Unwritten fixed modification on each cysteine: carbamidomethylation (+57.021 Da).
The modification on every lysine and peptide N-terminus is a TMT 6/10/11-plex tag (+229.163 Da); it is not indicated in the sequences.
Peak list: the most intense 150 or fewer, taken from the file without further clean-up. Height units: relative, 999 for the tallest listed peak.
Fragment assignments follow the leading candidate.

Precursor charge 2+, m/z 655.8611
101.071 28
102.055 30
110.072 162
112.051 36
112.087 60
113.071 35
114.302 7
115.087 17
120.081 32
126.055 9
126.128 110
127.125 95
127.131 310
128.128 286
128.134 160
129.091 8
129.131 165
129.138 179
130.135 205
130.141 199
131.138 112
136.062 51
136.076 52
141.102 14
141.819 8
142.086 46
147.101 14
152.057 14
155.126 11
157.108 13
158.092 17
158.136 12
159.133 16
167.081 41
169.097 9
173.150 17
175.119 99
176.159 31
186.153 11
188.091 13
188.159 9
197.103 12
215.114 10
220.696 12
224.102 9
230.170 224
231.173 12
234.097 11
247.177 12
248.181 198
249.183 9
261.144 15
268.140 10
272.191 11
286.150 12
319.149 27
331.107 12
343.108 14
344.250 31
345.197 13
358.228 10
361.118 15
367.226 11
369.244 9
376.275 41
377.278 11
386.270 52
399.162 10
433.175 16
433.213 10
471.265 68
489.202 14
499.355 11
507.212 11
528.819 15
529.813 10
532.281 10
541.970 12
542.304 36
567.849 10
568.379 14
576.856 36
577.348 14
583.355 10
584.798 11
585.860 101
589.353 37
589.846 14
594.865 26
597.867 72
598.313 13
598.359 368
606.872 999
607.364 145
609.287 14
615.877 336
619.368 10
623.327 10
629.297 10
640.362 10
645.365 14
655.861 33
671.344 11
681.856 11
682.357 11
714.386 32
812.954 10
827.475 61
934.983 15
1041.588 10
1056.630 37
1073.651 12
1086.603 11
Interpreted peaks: 175.119 y1+; 433.213 y4+; 532.281 y5+; 645.365 y6+; 386.270 b1+; 499.355 b2+; 157.108 y1-H2O+; 158.092 y1-NH3+; 215.114 y2-NH3+; 714.386 y7-H3PO4+; 827.475 y8-H3PO4+; 568.379 b3-H3PO4+; 606.872 parent-H3PO4++; 655.861 parent++; 112.087 R-NH3 immonium; 230.170 cleaved tag; 126.128 tag reporter; 127.125 tag reporter; 127.131 tag reporter; 128.128 tag reporter; 128.134 tag reporter; 129.131 tag reporter; 129.138 tag reporter; 130.135 tag reporter; 130.141 tag reporter; 131.138 tag reporter; 231.173 cleaved tag isotope
Peptide candidates:
- RLS[+79.9663]LVSNGR: very strong
Formula: C49[13C]4H97N17[15N]O18P; Theoretical neutral mass: 1309.7070 Da; Explained intensity: 55%; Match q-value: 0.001; Protein match: NMDA receptor synaptonuclear signaling and neuronal migration factor (Nsmf, Q99NF2); Residues: 70-78; Neutral mass: 1309.708 Da; Order not fixed by the main ion series: S6-G8

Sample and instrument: Sample: Mus musculus. Recorded for this sample: method: TMT labelled, phosphopeptide enrichment, LC-MS/MS. Peptides were produced with trypsin as the protease. Fragmented by HCD.